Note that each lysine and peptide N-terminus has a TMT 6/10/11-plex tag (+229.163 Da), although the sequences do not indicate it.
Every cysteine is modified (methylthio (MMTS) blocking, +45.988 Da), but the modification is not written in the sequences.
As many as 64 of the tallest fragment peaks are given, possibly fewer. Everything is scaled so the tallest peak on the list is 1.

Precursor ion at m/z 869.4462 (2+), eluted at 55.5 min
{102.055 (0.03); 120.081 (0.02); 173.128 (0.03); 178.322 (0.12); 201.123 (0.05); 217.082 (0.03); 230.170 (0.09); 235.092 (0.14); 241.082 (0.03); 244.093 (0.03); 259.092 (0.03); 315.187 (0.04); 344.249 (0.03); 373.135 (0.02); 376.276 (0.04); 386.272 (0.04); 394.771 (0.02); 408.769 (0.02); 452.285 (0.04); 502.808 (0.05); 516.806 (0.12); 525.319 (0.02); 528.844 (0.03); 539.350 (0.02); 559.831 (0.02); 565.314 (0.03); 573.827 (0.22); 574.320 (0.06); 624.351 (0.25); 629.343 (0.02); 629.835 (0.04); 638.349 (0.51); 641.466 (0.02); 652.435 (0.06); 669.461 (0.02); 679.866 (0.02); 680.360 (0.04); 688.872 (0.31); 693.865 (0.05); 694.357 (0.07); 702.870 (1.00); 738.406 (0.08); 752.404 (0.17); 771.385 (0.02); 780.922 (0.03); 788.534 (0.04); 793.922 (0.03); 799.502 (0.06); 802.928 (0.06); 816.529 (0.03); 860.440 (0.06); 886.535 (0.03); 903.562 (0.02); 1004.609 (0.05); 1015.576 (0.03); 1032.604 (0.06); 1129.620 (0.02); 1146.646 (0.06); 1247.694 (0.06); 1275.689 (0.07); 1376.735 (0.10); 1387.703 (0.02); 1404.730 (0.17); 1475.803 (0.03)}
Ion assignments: {"235.092": "y2+", "386.272": "b1+", "669.461": "b4+", "816.529": "b5+", "903.562": "b6+", "452.285": "b6++", "1032.604": "b7+", "516.806": "b7++", "1146.646": "b8+", "573.827": "b8++", "1275.689": "b9+", "638.349": "b9++", "1404.730": "b10+", "702.870": "b10++", "752.404": "b11++", "802.928": "b12++", "217.082": "y2-H2O+", "539.350": "b3-NH3+", "652.435": "b4-NH3+", "799.502": "b5-NH3+", "886.535": "b6-NH3+", "1015.576": "b7-NH3+", "1129.620": "b8-NH3+", "565.314": "b8-NH3++", "629.343": "b9-H2O++", "629.835": "b9-NH3++", "1387.703": "b10-NH3+", "693.865": "b10-H2O++", "694.357": "b10-NH3++", "793.922": "b12-H2O++", "641.466": "a4+", "788.534": "a5+", "1004.609": "a7+", "1247.694": "a9+", "1376.735": "a10+", "860.440": "p-H2O++", "173.128": "int. VT-CO", "201.123": "int. VT", "241.082": "int. EE-H2O", "244.093": "int. EN", "259.092": "int. EE", "373.135": "int. ENE", "102.055": "imm E", "120.081": "imm F", "230.170": "cleaved tag"}
Rank 1: RIGIFSENEEVTD
Conf.: 99%
Modified residues: only the fixed ones; Precursor error: -0.3 ppm; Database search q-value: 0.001; Organism: Mus musculus; Order not fixed by the main ion series: I2-I4

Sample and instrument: The sample material stems from Mus musculus. The sample: strain: C57BL/6J; material: quadriceps muscle; extract: TiO2 phosphopeptide enrichment (acetyl-lysine flow-through); sex: male; mixed groups: young, aged, aged + Corylin, pooled reference. Digestion: trypsin. The experiment used Orbitrap Fusion Lumos as its mass spectrometer.